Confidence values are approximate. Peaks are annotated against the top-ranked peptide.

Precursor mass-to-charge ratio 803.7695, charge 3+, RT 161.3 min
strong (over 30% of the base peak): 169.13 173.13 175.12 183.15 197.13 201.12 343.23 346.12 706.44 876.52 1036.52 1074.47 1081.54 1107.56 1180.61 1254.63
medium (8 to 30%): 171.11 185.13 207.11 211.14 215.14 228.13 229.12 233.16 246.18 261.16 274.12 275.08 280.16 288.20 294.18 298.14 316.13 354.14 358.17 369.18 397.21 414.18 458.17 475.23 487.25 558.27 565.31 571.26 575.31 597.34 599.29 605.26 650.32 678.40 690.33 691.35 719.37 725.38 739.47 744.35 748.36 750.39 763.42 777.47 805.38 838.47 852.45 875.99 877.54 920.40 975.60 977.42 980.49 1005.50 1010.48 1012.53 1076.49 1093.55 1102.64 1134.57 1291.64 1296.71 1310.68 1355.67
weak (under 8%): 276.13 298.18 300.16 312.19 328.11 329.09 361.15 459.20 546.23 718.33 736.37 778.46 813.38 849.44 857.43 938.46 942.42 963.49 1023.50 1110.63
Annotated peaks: 246.18 is y2 +VK | 343.23 is y3 +P | 739.47 is y7 | 1102.64 is y10 +TVY | 875.99 is y15^2 | 201.12 is b2 +SL | 361.15 is b3 +C[Carbamidomethyl] | 546.23 is b5 +NA | 458.17 is b4-NH3 | 173.13 is a2
Candidate: SLC[Carbamidomethyl]NALLNNLH[Carbamidomethyl]TVYPLSVPVK
Estimated confidence: 0.40
Close rivals: none of these (0.60)
Neutral mass: 2408.287 Da

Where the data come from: Sample species: Schistosoma mansoni. Sample conditions: material: male posterior third (back end); time: adult, 45 days after mouse infection; sex: male. Digestion was done with trypsin.